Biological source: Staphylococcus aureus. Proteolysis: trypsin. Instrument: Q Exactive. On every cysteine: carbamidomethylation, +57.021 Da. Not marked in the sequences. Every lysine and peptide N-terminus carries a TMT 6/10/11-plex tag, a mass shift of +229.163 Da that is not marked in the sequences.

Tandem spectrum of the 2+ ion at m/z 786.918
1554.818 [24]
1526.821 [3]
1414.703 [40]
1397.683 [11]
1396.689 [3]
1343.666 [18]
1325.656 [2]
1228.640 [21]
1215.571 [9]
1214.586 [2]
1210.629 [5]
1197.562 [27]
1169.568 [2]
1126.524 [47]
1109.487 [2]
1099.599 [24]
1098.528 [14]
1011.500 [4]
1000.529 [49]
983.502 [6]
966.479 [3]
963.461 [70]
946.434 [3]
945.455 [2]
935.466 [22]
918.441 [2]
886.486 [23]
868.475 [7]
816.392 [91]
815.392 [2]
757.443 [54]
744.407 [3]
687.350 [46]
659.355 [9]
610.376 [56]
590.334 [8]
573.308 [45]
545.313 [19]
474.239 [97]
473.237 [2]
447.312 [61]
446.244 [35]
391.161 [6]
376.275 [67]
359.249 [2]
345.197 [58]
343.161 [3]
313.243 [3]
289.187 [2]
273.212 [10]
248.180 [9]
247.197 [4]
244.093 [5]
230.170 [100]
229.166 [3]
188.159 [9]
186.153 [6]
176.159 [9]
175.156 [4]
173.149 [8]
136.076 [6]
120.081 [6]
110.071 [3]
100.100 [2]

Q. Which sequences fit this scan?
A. DEVNEFYAK
Probability correct: 0.99

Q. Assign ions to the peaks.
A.
m/z 120.081: immonium F
m/z 136.076: immonium Y
m/z 230.170: whole tag
m/z 244.093: int(NE)
m/z 343.161: int(EVN)
m/z 345.197: b1
m/z 359.249: y1-NH3
m/z 376.275: y1
m/z 391.161: int(NEF)
m/z 446.244: a2
m/z 447.312: y2
m/z 474.239: b2
m/z 545.313: a3
m/z 573.308: b3
m/z 610.376: y3
m/z 659.355: a4
m/z 687.350: b4
m/z 757.443: y4
m/z 816.392: b5
m/z 868.475: y5-H2O
m/z 886.486: y5
m/z 935.466: a6
m/z 945.455: b6-H2O
m/z 946.434: b6-NH3
m/z 963.461: b6
m/z 983.502: y6-NH3
m/z 1000.529: y6
m/z 1098.528: a7
m/z 1099.599: y7
m/z 1126.524: b7
m/z 1169.568: a8
m/z 1197.562: b8
m/z 1210.629: y8-H2O
m/z 1228.640: y8